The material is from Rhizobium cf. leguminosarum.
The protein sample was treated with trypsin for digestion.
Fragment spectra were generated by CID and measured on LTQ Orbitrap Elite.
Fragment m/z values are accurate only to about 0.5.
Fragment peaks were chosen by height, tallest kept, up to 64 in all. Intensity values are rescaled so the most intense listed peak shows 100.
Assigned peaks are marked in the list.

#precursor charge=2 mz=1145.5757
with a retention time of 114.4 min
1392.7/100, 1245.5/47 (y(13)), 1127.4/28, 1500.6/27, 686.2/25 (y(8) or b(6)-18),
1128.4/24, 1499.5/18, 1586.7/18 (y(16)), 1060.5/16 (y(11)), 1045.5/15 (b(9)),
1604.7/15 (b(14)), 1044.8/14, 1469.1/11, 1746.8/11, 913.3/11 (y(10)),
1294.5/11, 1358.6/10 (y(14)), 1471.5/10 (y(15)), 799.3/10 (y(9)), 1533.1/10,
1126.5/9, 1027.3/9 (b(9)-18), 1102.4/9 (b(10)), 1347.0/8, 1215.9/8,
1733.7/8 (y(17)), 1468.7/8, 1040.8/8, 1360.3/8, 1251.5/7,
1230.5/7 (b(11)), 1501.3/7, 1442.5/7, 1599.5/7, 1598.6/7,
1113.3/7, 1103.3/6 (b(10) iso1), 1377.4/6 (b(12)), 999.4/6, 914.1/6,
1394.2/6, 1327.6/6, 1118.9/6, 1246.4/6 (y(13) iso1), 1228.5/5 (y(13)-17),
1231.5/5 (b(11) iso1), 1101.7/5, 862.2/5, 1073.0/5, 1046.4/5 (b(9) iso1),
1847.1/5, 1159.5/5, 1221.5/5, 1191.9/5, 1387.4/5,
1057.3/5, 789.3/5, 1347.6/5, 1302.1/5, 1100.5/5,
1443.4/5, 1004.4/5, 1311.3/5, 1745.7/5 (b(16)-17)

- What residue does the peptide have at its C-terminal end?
  Arginine (R).

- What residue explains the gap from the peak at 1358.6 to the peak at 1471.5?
  With a residue mass of 113.1, leucine or isoleucine (L/I) matches the gap of 112.9.

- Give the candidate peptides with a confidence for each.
  1) EADQLFDLLGQFNIGTGAGAPR (prob. 99%)

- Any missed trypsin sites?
  No missed sites.

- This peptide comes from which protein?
  Chemotaxis protein (A4U53_25160, A0A179BN50, Rhizobium leguminosarum), residues 532 to 553; number of other genes with the same peptide: 2.

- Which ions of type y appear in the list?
  y9, y10, y11, y13, y14, y15, y16 and y17.